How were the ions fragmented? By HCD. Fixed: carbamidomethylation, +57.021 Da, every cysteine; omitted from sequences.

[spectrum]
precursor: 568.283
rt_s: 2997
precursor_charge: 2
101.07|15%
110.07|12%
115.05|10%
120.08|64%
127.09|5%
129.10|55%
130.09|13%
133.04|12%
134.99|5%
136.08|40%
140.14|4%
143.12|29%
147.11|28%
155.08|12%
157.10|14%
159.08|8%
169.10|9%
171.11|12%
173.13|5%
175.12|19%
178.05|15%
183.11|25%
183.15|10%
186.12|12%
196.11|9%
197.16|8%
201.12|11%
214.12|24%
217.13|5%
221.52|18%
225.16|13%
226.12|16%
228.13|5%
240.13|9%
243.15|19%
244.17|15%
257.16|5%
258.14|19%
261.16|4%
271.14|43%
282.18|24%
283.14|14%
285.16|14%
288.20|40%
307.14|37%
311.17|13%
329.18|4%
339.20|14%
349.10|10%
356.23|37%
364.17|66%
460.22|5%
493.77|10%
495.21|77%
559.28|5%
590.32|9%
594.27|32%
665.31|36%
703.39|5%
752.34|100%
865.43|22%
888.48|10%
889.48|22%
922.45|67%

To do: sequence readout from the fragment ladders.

The 2+ precursor ion, m/z 568.283, has neutral mass 1134.551 Da.

Take water plus a proton (19.018) as the start and read the y series from the C-terminus:
y1 147.11: +128.09 = K
y2 307.14: +160.03 = C(+57.02)
y3 364.17: +57.03 = G
y4 495.21: +131.04 = M
y5 594.27: +99.06 = V
y6 665.31: +71.04 = A
y7 752.34: +87.03 = S
y8 865.43: +113.09 = L/I
y9 922.45: +57.02 = G
Last y -> MH+ (whole peptide): 213.11 = a mass that would fit G + R, or N + V

From the N-terminus, the b series, with one proton (1.007) as its origin:
b(n) 115.05: +114.04 = a mass that would fit N, or G + G
b(n) 214.12: +99.07 = V
b(n) 271.14: +57.02 = G

Putting the steps together: [114.04 Da]VGLSAVMGCK. This is not a full sequence. Read L as L or I.

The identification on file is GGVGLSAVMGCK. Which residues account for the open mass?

GG weighs 114.043, for the gap of 114.04.
Total: 1134.553 Da calculated, 1134.551 Da from the precursor.

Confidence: very strong, 99%
Peak identities: 147.11 = y1, 307.14 = y2, 364.17 = y3, 495.21 = y4, 594.27 = y5, 665.31 = y6, 752.34 = y7, 865.43 = y8, 922.45 = y9, 115.05 = b2, 214.12 = b3, 271.14 = b4, 129.10 = y1-H2O, 130.09 = y1-NH3, 196.11 = b3-H2O, 186.12 = a3, 243.15 = a4, 559.28 = precursor-H2O++, 143.12 = int(GL-CO), 157.10 = int(GV), 159.08 = int(SA), 171.11 = int(GL), 173.13 = int(LS-CO), 183.11 = int(LS-H2O), 201.12 = int(LS), 240.13 = int(GLS-H2O), 258.14 = int(GLS), 329.18 = int(GLSA), 349.10 = int(MGC), 133.04 = imm C(cam)